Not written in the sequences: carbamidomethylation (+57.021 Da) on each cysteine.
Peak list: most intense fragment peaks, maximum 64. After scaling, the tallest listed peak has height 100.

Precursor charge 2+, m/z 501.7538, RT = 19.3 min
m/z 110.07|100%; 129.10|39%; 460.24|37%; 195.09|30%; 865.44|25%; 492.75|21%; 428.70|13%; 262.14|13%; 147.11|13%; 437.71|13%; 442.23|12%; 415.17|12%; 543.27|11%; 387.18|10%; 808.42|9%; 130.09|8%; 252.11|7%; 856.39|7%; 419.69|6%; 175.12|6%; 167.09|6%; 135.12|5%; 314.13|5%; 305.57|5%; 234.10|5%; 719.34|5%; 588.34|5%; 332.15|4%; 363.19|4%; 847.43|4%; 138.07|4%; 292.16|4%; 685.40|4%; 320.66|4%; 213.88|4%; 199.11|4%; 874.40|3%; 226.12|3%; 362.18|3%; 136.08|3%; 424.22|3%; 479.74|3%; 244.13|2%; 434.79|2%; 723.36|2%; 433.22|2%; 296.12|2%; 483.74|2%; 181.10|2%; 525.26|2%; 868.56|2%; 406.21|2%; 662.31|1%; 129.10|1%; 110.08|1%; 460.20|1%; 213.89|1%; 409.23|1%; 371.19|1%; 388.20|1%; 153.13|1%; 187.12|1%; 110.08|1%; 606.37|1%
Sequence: HGGYKPTDK - 99%
Explained intensity: 85%; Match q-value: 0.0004; Residues whose order the peaks leave open: none
Peak annotations:
m/z 110.07|100% [imm. H]; 129.10|39% [y1-H2O]; 460.24|37% [y4]; 195.09|30% [b2]; 865.44|25% [y8]; 492.75|21% [precursor-H2O^2]; 428.70|13% [b8^2]; 262.14|13% [y2]; 147.11|13% [y1]; 437.71|13% [?]; 442.23|12% [y4-H2O]; 415.17|12% [b4]; 543.27|11% [b5]; 387.18|10% [a4]; 808.42|9% [y7]; 130.09|8% [y1-NH3]; 252.11|7% [b3]; 856.39|7% [b8]; 419.69|6% [b8-H2O^2]; 175.12|6% [?]; 167.09|6% [a2]; 135.12|5% [?]; 314.13|5% [int PTD]; 305.57|5% [?]; 234.10|5% [b3-H2O]; 719.34|5% [?]; 588.34|5% [y5]; 332.15|4% [?]; 363.19|4% [y3]; 847.43|4% [y8-H2O]; 138.07|4% [?]; 292.16|4% [int YK]; 685.40|4% [?]; 320.66|4% [b6^2]; 213.88|4% [?]; 199.11|4% [int PT]; 874.40|3% [?]; 226.12|3% [?]; 362.18|3% [b7-H2O^2]; 136.08|3% [imm. Y]; 424.22|3% [y8-H2O^2]; 479.74|3% [?]; 244.13|2% [y2-H2O]; 434.79|2% [?]; 723.36|2% [b7-H2O]; 433.22|2% [y8^2]; 296.12|2% [int PTD-H2O]; 483.74|2% [?]; 181.10|2% [int PT-H2O]; 525.26|2% [b5-H2O]; 868.56|2% [?]; 406.21|2% [int GGYK]; 662.31|1% [?]; 129.10|1% [?]; 110.08|1% [?]; 460.20|1% [?]; 213.89|1% [?]; 409.23|1% [?]; 371.19|1% [b7^2]; 388.20|1% [?]; 153.13|1% [?]; 187.12|1% [?]; 110.08|1% [?]; 606.37|1% [?]

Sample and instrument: Sample species: Mus musculus. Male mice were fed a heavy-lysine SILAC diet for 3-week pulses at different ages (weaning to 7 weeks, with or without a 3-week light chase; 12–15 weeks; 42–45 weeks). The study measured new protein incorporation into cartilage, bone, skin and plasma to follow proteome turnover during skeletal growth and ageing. Experimental condition: treatment: pulsed SILAC heavy lysine diet. Peptides were produced with trypsin as the protease. Ions fragmented via HCD.